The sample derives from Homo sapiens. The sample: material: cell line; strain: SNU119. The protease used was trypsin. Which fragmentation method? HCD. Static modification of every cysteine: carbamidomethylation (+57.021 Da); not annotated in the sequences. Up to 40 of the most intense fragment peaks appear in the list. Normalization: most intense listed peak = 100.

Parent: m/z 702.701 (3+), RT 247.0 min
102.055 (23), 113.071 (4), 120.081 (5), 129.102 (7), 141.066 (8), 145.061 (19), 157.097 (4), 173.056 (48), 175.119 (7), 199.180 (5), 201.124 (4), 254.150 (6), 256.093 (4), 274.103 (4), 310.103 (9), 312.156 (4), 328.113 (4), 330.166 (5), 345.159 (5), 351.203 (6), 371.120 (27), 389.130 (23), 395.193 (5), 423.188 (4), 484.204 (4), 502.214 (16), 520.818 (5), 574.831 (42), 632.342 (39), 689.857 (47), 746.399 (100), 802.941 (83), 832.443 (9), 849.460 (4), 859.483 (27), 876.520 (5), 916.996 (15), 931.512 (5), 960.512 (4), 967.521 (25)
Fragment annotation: y13(2+) = 746.399 | y14(2+) = 802.941 | b1 = 173.056 | y12(2+) = 689.857 | y10(2+) = 574.831 | y11(2+) = 632.342 | b3-H2O = 371.120 | y15(2+) = 859.483 | y17(2+) = 967.521 | b3 = 389.130 | E immonium = 102.055 | a1 = 145.061 | b4 = 502.214 | y16(2+) = 916.996 | y7-NH3 = 832.443 | y1 = 175.119 | F immonium = 120.081 | internal-TDL = 330.166 | y8-NH3 = 931.512 | b4-H2O = 484.204 | y7 = 849.460 | internal-SL = 201.124 | b2-H2O = 256.093 | b2 = 274.103 | internal-TDL-H2O = 312.156
First choice: (carb)-ETDLLLDDSLVSIFGNRR 0.99
PTMs: carbamylation on the N-terminus
Theoretical neutral mass: 2105.0753 Da
Share of listed intensity explained: 88%
Protein match: Peroxiredoxin-5, mitochondrial (PRDX5, P30044)
Taxon: Homo sapiens
Observed mass: 2105.081 Da
Stretches of unproven order: S9-V11, S12-R17